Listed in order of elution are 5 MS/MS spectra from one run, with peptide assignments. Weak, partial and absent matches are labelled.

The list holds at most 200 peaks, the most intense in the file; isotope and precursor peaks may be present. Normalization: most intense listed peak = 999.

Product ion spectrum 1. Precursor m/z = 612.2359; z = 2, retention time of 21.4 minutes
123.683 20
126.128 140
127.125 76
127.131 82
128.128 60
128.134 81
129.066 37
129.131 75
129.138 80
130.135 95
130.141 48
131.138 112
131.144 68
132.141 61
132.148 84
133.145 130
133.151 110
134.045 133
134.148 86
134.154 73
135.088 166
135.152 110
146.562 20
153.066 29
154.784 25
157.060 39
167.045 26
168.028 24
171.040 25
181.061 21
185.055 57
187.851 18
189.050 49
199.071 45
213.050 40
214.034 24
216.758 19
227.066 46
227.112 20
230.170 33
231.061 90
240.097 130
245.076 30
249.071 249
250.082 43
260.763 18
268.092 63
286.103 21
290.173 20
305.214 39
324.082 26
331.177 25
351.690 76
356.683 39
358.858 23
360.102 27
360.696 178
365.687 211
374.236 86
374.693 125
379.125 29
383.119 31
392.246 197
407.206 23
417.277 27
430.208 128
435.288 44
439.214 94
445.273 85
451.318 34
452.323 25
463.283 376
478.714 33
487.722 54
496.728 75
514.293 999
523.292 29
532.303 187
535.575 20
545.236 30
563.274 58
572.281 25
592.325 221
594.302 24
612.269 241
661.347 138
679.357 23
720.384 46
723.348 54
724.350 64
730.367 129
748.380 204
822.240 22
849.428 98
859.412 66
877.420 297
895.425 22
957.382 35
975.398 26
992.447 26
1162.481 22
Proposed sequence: (+304.21)-SAES(+79.97)SEDD
Estimated confidence: 65%
Could also be: (+304.21)-SAESS(+79.97)EDD 30%
From protein: Uncharacterized protein NKAPD1 (NKAPD1, Q6ZUT1) | Residues: 285-292 | Protein's organism: Homo sapiens
Peak labels (top candidate): tag reporter (126.128); tag reporter (127.125); tag reporter (127.131); tag reporter (128.128); tag reporter (128.134); tag reporter (129.131); tag reporter (129.138); tag reporter (130.135); tag reporter (130.141); tag reporter (131.138); tag reporter (131.144); tag reporter (132.141); tag reporter (132.148); tag reporter (133.145); tag reporter (133.151); tag reporter (134.148); tag reporter (134.154); tag reporter (135.152); y2-18 (231.061); y2 (249.071); whole tag (305.214); y3-18 (360.102); b1 (392.246); a2 (435.288); b2-18 (445.273); b2 (463.283); b3 (592.325); b4-98 (661.347); b5-98 (748.380); b6-98 (877.420); b6-18 (957.382); b6 (975.398); b7-98 (992.447)

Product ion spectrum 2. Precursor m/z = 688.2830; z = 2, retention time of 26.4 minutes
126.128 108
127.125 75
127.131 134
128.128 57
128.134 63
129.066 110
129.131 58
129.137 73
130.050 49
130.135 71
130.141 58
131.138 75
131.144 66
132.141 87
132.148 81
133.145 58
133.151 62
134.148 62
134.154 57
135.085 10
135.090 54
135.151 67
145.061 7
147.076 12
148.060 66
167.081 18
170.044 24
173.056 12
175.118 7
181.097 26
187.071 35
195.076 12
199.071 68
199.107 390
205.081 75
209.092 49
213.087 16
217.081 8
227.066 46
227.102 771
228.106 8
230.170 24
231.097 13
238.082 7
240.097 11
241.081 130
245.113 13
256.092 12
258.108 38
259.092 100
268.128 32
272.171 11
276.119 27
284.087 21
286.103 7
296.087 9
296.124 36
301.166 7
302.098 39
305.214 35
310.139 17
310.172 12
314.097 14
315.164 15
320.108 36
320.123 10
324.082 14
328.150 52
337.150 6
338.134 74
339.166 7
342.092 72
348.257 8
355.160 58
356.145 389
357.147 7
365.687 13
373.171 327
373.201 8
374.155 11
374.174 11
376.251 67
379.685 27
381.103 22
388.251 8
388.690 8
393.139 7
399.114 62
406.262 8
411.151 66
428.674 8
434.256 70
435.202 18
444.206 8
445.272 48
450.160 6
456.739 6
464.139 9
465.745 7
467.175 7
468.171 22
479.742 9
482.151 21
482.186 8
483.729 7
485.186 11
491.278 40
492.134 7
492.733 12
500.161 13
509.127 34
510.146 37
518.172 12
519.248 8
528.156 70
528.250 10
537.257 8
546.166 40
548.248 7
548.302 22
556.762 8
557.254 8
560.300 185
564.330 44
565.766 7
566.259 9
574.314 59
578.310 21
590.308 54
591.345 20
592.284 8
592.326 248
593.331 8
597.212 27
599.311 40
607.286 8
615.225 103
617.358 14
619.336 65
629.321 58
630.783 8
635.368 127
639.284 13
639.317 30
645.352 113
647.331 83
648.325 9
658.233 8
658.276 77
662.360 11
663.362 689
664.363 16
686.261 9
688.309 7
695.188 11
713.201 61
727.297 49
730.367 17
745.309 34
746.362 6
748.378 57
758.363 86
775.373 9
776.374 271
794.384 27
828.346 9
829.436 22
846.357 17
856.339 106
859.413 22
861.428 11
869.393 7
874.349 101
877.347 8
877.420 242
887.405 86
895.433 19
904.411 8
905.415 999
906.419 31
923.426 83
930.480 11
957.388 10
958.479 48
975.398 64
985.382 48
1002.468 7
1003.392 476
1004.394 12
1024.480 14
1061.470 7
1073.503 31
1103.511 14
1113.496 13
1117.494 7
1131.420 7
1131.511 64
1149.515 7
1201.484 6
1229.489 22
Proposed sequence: unidentified

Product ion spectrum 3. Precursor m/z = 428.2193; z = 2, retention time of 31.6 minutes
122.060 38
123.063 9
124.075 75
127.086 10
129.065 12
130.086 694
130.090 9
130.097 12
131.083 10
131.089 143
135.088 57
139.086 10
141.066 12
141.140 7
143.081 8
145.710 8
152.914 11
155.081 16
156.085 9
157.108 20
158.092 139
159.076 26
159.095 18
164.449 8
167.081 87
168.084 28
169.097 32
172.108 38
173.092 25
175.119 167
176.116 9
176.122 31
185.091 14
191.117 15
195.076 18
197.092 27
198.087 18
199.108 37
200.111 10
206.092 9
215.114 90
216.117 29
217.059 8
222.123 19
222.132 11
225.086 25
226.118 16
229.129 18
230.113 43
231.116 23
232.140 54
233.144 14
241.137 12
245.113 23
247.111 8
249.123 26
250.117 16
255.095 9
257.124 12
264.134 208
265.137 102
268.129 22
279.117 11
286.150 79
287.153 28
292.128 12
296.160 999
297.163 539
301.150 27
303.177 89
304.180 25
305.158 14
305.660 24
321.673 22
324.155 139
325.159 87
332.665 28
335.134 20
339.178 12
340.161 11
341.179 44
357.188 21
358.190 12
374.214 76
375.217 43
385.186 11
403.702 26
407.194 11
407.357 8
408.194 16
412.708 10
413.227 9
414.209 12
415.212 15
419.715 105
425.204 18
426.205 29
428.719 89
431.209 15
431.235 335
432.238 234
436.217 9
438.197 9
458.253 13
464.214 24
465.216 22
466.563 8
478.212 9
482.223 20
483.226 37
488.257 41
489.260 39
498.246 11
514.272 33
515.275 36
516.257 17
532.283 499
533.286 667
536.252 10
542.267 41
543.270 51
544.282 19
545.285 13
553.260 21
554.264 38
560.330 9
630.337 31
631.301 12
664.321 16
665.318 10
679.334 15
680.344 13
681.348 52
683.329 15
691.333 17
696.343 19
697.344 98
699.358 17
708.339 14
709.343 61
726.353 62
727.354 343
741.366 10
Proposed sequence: (+42.01)-ADVPGAQR
Estimated confidence: 45%
Peak labels: y1-18 (157.108); y1-17 (158.092); y1-17 M+1 (159.095); y1 (175.119); y1 M+1 (176.122); y2-17 (286.150); y2-17 M+1 (287.153); y2 (303.177); y2 M+1 (304.180); y3-17 (357.188); y3 (374.214); y3 M+1 (375.217); b4-18 (407.194); y4-18 (413.227); y4-17 (414.209); b4 (425.204); y4 (431.235); b5-18 (464.214); b5 (482.223); b6 (553.260)

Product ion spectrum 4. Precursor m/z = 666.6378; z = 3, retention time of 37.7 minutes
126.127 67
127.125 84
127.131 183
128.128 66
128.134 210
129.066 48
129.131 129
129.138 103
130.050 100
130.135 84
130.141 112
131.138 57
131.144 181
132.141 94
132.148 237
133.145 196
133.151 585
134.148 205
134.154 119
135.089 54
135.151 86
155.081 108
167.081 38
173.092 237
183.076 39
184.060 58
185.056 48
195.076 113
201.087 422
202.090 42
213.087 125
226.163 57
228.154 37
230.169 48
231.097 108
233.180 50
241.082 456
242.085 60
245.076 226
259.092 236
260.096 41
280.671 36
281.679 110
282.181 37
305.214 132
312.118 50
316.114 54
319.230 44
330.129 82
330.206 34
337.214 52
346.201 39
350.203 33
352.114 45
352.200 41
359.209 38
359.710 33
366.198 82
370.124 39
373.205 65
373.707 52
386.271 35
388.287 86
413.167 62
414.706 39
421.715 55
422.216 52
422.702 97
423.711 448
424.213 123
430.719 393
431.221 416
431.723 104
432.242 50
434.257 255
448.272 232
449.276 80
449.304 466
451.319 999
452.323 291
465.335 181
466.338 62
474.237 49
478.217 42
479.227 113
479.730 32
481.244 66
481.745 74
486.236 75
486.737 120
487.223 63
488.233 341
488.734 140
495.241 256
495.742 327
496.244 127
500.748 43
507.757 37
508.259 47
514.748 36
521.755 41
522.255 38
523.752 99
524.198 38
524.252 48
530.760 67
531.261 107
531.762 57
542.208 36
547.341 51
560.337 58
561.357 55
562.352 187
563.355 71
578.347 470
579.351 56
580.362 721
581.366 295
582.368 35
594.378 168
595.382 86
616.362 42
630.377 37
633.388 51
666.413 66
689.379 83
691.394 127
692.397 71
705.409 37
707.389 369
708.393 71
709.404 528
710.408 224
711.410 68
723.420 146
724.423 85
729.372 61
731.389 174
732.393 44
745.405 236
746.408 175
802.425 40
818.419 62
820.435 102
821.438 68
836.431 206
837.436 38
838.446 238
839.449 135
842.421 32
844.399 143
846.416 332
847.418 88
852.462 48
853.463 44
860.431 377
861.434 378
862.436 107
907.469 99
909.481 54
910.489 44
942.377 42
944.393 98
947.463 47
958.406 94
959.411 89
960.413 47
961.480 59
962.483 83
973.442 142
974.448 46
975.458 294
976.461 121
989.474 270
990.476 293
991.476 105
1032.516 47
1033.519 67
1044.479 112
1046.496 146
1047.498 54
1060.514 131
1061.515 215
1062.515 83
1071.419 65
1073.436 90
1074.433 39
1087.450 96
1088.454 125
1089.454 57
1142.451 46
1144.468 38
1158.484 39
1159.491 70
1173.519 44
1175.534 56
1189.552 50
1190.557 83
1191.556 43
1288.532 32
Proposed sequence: none found

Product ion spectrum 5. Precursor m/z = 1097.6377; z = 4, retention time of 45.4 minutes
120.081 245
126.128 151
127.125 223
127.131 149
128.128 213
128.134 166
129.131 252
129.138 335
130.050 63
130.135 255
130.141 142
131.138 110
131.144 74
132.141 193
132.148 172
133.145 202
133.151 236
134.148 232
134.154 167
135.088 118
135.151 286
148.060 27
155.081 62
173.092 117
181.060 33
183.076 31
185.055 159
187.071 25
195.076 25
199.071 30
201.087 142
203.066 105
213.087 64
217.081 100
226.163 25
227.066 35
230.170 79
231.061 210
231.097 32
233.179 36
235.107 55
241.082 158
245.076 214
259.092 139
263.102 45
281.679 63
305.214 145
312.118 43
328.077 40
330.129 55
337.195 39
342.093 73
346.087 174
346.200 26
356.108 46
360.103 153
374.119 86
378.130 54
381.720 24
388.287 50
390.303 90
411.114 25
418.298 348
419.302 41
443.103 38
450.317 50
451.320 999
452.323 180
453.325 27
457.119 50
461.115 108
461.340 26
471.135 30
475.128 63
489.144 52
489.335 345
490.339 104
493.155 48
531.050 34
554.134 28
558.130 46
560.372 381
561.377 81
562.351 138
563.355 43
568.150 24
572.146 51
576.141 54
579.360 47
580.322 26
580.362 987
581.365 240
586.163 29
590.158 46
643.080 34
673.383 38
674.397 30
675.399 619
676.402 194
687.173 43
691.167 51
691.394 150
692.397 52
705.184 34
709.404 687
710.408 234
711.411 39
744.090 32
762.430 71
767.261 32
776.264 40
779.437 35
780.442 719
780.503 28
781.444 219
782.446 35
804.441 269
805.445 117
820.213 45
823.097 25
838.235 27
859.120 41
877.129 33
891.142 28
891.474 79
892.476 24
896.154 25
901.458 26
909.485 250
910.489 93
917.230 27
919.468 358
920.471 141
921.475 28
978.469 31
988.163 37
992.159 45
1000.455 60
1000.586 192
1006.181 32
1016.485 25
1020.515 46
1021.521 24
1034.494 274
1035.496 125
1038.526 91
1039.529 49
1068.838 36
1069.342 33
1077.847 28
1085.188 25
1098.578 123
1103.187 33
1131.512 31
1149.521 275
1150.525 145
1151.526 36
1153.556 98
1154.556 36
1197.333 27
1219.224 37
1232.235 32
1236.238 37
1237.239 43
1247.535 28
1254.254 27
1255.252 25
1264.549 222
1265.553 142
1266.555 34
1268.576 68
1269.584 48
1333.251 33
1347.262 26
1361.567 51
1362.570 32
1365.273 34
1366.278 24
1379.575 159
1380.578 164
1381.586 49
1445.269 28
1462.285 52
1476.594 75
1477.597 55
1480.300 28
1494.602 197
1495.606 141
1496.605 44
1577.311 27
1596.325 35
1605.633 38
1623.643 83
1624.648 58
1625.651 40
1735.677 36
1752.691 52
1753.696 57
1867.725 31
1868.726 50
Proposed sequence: unassigned

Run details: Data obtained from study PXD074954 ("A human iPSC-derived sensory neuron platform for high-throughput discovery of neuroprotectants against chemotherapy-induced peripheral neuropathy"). The sample comes from Homo sapiens. Recorded for this sample: run type: fraction series; extract: Fe-NTA phosphopeptide enrichment; fraction: 5. Enzyme: trypsin. Mass spectrometer: Orbitrap Ascend. Fragmentation method: HCD.